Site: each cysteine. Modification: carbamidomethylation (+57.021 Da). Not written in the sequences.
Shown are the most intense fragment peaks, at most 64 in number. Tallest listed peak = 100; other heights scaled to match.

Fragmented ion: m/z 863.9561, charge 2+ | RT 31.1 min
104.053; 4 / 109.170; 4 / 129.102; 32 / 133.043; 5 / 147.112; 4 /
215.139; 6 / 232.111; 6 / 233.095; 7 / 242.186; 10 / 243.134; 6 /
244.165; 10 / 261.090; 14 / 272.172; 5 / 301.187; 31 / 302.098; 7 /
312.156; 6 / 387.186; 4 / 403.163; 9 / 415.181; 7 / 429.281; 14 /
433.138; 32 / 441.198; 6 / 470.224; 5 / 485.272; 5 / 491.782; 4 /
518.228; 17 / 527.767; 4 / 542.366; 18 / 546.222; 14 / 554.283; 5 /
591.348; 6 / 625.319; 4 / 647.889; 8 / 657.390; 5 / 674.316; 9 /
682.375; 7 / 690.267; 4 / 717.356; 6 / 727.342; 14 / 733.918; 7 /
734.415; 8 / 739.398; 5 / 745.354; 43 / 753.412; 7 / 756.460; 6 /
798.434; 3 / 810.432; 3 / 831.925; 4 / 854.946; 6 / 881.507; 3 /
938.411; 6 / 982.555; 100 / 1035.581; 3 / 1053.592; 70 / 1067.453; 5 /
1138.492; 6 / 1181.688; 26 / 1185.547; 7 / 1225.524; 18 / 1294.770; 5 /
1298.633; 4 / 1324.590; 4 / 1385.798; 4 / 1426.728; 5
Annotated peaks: y1+ (147.11); y2+ (244.17); y3+ (301.19); y4+ (429.28); y5+ (542.37); y6+ (657.39); y7+ (756.46); y9+ (982.56); y9++ (491.78); y10+ (1053.59); y11+ (1181.69); y11++ (591.35); y12+ (1294.77); y12++ (647.89); y14++ (733.92); y15++ (798.43); b2+ (261.09); b4+ (433.14); b5+ (546.22); b6+ (674.32); b7+ (745.35); b11+ (1185.55); b12+ (1298.63); b13+ (1426.73); y1-H2O+ (129.10); y10-H2O+ (1035.58); b7-H2O+ (727.34); a2+ (233.10); a5+ (518.23); a7+ (717.36); precursor-H2O++ (854.95); internal-LK (242.19); internal-EGD (302.10); internal-EGDL (415.18); internal-PEVD (441.20); internal-PEVDI (554.28); internal-PEVDIK (682.38); M immonium (104.05); y14++ isotope (734.42)
What it could be: {"MEGDLKAPEVDIKGPK": "firm"}
Mods: none
Chemical formula: C75H127N19O25S
Explained intensity: 81%
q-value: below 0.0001
Precursor neutral mass: 1725.898 Da
Residues the ladder does not order: G3-D4, P8-E9

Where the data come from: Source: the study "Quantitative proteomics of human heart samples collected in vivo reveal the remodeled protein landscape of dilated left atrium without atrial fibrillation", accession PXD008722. Sample origin: Homo sapiens. Sample details: material: right atrium biopsy; clinical group: mitral valve regurgitation; fraction: 5. For digestion, trypsin was used. Note that the data were acquired on Q Exactive with HCD fragmentation.